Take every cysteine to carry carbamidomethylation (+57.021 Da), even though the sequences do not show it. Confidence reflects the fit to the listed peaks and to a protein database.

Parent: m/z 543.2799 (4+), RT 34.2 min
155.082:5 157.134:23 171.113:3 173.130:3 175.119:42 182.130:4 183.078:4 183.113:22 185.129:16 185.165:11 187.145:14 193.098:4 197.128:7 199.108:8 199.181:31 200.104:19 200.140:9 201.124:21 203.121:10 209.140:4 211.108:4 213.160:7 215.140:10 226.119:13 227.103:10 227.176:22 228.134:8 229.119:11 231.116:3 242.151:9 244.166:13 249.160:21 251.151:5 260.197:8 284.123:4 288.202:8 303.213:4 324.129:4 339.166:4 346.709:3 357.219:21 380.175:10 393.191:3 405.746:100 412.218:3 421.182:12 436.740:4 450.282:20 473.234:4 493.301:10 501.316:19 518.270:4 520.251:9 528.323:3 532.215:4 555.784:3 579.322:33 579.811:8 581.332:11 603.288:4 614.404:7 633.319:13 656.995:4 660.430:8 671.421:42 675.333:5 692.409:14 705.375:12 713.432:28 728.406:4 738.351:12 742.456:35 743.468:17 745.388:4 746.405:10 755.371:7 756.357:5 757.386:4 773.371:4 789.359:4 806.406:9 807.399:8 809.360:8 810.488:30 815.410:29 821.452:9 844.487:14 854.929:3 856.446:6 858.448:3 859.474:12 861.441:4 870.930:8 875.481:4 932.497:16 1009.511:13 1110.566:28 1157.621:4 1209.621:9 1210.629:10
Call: LAQVEPGEHVTGMELEFKR, very strong
PTMs: none
Molecular formula: C95H152N26O30S
Calculated monoisotopic mass: 2169.0888 Da
Error: +0.8 ppm
Share of listed intensity explained: 27%
Bonds covered: 11 of 18
Protein: Receptor-type tyrosine-protein phosphatase S (Ptprs, B0V2N1)
Residues: 1627-1645
Species: Mus musculus
Observed mass: 2169.090 Da
Order not fixed by the main ion series: L1-A2, Q3-E5, P6-H9, G12-M13
Interpreted peaks: 175.119 is y1, 579.322 is y4, 815.410 is y14++, 1110.566 is y9, 157.134 is a2, 450.282 is y3, 185.129 is b2, 692.409 is y5, 1009.511 is y8, 421.182 is int(PGEH), 1210.629 is y10 iso1, 520.251 is int(PGEHV), 821.452 is y6, 806.406 is b8-H2O, 1209.621 is y10, 807.399 is b8-NH3, 870.930 is y15-H2O++, 675.333 is b13++, 303.213 is y2, 324.129 is int(GEH), 284.123 is int(EPG), 555.784 is y9++, 346.709 is y5++

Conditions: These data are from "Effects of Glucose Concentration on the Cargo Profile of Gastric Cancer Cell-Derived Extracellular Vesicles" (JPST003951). The biological material was derived from Mus musculus. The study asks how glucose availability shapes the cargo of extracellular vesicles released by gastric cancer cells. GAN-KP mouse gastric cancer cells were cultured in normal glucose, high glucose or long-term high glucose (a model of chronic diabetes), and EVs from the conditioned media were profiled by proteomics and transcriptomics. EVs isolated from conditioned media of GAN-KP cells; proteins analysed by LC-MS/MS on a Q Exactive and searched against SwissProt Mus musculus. Recorded for this sample: strain: GAN-KP gastric cancer cells; material: extracellular vesicles from conditioned medium. The proteins had been digested by trypsin. Analysis was carried out on Q Exactive.